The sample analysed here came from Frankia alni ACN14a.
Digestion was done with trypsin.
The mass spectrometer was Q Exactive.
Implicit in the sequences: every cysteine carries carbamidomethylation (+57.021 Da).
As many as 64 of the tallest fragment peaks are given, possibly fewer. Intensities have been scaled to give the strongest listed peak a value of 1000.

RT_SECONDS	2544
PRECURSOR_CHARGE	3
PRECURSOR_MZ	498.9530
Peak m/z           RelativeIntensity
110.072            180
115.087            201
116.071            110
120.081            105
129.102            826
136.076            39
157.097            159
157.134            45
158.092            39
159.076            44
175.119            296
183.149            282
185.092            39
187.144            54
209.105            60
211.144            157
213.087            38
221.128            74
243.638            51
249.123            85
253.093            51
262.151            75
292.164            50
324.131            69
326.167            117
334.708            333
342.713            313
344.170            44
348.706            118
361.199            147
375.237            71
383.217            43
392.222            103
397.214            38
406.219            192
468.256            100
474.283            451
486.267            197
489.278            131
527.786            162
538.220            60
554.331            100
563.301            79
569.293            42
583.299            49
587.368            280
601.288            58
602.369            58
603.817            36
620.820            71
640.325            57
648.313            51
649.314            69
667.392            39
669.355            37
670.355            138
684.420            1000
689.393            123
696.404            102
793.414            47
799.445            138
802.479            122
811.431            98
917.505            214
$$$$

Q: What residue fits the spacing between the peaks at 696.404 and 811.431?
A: Spacing 115.027 -> aspartate (D), residue mass 115.027.

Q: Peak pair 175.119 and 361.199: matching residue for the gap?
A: The spacing comes out at 186.080. That corresponds to tryptophan (W), residue mass 186.079.

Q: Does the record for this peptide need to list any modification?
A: No modification to report.

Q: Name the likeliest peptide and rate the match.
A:
1) GGKKDPLDPLLWR (prob. 99%)

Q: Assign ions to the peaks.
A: 158.092 y1-NH3, 175.119 y1, 183.149 internal PL-CO, 185.092 internal DP-CO, 211.144 internal PL, 213.087 internal DP, 243.638 b5(2+), 292.164 b6(2+), 342.713 y5(2+), 344.170 y2-NH3, 348.706 b7(2+), 361.199 y2, 397.214 b8-H2O(2+), 406.219 b8(2+), 468.256 b5-H2O, 474.283 y3, 486.267 b5, 587.368 y4, 667.392 y5-NH3, 684.420 y5, 696.404 b7, 793.414 b8-H2O, 799.445 y6, 811.431 b8
Likely interfering peptide: GVVDAHDLSLNISR (3+), giving 157.097 b2, 262.151 y2, 375.237 y3, 489.278 y4, 689.393 y6, 802.479 y7, 917.505 y8